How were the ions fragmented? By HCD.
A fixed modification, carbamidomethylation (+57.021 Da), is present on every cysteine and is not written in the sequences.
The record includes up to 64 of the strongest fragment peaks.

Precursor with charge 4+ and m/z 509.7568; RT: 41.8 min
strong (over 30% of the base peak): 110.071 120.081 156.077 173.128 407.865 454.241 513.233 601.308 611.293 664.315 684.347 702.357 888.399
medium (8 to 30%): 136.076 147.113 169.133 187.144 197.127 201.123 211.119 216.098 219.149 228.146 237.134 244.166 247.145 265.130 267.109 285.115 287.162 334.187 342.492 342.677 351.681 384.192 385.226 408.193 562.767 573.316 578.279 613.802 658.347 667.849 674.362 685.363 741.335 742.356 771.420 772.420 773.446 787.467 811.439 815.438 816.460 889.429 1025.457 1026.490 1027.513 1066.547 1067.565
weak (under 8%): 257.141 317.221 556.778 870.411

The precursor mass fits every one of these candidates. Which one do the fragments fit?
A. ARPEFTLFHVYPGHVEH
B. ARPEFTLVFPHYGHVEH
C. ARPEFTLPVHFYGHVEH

ARPEFTLPVHFYGHVEH, candidate C.

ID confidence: 99%
Interpreted peaks: imm H (110.071), imm F (120.081), imm Y (136.076), y1 (156.077), int(PV-CO) (169.133), int(PV) (197.127), b2-NH3 (211.119), b2 (228.146), int(VH) (237.134), y2-H2O (267.109), y2 (285.115), int(PVH) (334.187), y8+++ (342.492), b6-H2O++ (342.677), b6++ (351.681), y3 (384.192), y10+++ (407.865), b4 (454.241), y8++ (513.233), y9++ (562.767), a5 (573.316), b5 (601.308), y10++ (611.293), a6 (674.362), b6-H2O (684.347), b6 (702.357), y6 (741.335), b7 (815.438), y7 (888.399), y8 (1025.457)